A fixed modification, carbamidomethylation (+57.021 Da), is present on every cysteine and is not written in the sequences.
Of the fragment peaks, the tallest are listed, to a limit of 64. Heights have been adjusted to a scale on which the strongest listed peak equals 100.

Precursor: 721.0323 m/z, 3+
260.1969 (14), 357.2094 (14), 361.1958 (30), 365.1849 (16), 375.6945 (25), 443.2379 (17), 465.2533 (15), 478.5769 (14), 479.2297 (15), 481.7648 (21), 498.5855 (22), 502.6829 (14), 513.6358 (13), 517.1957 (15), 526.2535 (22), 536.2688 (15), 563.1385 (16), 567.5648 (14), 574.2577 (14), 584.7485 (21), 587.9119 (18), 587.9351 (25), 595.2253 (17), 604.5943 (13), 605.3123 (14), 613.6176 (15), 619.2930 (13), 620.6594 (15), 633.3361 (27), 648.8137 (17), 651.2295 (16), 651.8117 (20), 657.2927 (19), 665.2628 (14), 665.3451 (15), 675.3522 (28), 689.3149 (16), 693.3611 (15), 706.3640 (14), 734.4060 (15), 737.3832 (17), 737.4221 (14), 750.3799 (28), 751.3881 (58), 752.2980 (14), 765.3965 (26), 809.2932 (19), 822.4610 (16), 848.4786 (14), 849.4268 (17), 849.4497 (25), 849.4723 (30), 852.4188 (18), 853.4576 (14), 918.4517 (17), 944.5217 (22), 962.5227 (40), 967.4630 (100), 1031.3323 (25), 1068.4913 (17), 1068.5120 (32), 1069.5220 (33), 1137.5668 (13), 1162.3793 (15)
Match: NLHNITGVLMTDSDFVSAVK, probability 90%
Modifications: none | Monoisotopic mass: 2160.0885 Da | Precursor error: -6.2 ppm | Matched intensity: 31% | Bonds covered: 8 of 19 | Neutral mass: 2160.075 Da | Residues whose order the peaks leave open: N1-H3, I5-T6, D12-K20
Fragment matches:
260.1969 14 unknown
357.2094 14 int VSAV
361.1958 30 unknown
365.1849 16 b3
375.6945 25 b7++
443.2379 17 unknown
465.2533 15 unknown
478.5769 14 unknown
479.2297 15 b4
481.7648 21 b9++
498.5855 22 unknown
502.6829 14 unknown
513.6358 13 unknown
517.1957 15 unknown
526.2535 22 unknown
536.2688 15 unknown
563.1385 16 unknown
567.5648 14 unknown
574.2577 14 unknown
584.7485 21 unknown
587.9119 18 unknown
587.9351 25 unknown
595.2253 17 unknown
604.5943 13 unknown
605.3123 14 unknown
613.6176 15 unknown
619.2930 13 unknown
620.6594 15 unknown
633.3361 27 unknown
648.8137 17 unknown
651.2295 16 unknown
651.8117 20 unknown
657.2927 19 unknown
665.2628 14 unknown
665.3451 15 unknown
675.3522 28 b6-H2O
689.3149 16 unknown
693.3611 15 b6
706.3640 14 unknown
734.4060 15 unknown
737.3832 17 unknown
737.4221 14 unknown
750.3799 28 b7
751.3881 58 unknown
752.2980 14 unknown
765.3965 26 unknown
809.2932 19 unknown
822.4610 16 unknown
848.4786 14 unknown
849.4268 17 unknown
849.4497 25 b8
849.4723 30 unknown
852.4188 18 unknown
853.4576 14 unknown
918.4517 17 unknown
944.5217 22 b9-H2O
962.5227 40 b9
967.4630 100 y9
1031.3323 25 unknown
1068.4913 17 unknown
1068.5120 32 y10
1069.5220 33 y10 iso1
1137.5668 13 unknown
1162.3793 15 unknown

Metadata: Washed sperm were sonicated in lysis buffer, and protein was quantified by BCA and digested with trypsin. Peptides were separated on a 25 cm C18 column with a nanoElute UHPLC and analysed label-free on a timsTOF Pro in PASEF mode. The sample: organism: Macaca fascicularis; material: sperm. The peptides result from digestion with trypsin. Spectra were acquired on timsTOF Pro.